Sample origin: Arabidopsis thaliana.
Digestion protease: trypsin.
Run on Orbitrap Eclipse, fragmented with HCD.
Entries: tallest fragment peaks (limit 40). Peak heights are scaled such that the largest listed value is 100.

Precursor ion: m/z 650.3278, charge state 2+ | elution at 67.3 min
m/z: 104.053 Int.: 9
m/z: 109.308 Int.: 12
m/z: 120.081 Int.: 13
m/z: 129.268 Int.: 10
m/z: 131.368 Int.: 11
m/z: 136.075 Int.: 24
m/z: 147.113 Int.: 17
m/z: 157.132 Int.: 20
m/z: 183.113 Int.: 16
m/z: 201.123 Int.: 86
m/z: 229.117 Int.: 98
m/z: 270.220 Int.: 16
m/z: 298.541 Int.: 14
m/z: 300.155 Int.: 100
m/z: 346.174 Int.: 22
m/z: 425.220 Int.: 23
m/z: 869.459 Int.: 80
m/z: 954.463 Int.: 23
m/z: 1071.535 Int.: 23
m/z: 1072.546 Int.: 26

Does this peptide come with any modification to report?
No, nothing to report.

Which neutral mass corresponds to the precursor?
1298.641 Da. Working: subtract the proton mass 1.00728 from the m/z, then multiply by 2.

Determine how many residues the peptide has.
11 residues.

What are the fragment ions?
imm M (104.05), imm F (120.08), y1 (147.11), a2 (201.12), b2 (229.12), b3 (300.16), internal PTF (346.17), y3 (425.22), y7 (869.46), y9 (1071.54), y9 M+1 (1072.55)

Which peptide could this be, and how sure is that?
{"VEAMPTFVFMK": "near certain"}

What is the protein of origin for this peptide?
Thioredoxin H5 (TRX5, Q39241), residues 78 to 88.

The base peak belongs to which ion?
The signal at m/z 300.155 is annotated b3: the first 3 residues (VEA), charge 1+.

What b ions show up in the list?
b2 and b3.